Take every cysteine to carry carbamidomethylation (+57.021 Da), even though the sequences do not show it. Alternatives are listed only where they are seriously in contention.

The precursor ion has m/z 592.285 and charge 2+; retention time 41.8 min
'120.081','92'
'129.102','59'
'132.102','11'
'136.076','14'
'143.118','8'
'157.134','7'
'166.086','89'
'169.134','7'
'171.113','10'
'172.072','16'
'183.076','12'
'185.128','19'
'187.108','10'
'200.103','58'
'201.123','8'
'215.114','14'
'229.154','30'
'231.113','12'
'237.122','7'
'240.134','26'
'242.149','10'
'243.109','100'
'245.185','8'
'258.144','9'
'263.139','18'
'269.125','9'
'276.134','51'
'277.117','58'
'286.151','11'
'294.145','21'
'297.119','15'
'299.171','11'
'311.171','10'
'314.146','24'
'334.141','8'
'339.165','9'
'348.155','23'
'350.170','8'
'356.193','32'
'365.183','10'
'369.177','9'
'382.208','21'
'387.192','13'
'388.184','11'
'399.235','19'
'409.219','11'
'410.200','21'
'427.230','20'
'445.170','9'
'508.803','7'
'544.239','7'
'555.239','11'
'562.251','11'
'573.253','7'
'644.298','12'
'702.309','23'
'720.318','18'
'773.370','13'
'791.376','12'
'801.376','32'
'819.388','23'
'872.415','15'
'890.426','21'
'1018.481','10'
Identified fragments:
y1 +F: 166.086
y2 +Q: 294.145
y3 +A: 365.183
b2 +EK: 258.144
b3 +E: 387.192
b5 +GE: 573.253
b6 +F: 720.318
b7 +V: 819.388
b7^2: 410.200
b8 +A: 890.426
b9 +Q: 1018.481
y2-18: 276.134
y2-17: 277.117
y3-17: 348.155
b2-18: 240.134
b3-18: 369.177
b5-18: 555.239
b6-18: 702.309
b7-18: 801.376
b8-18: 872.415
internal-VA-28: 143.118
internal-VA: 171.113
internal-AQ: 200.103
internal-VAQ: 299.171
internal-GEF: 334.141
Imm-F: 120.081
Peptide matches:
- EKEGEFVAQF, 0.99
Modifications: none
Formula: C54H78N12O18
Theoretical neutral mass: 1182.5557 Da
Matched intensity: 51%
Bonds covered: 7 of 9
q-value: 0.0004
Source protein: Proliferation-associated protein 2G4 (PA2G4, Q9UQ80)
Location: 310-319
Taxon: Homo sapiens
Residues the ladder does not order: E1-K2, G4-E5

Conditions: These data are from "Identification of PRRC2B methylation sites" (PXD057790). Origin (species): Homo sapiens. The sample: strain: HEK 293T; extract: chymotrypsin digest. Digested with chymotrypsin. Instrument: Q Exactive; fragmentation: HCD.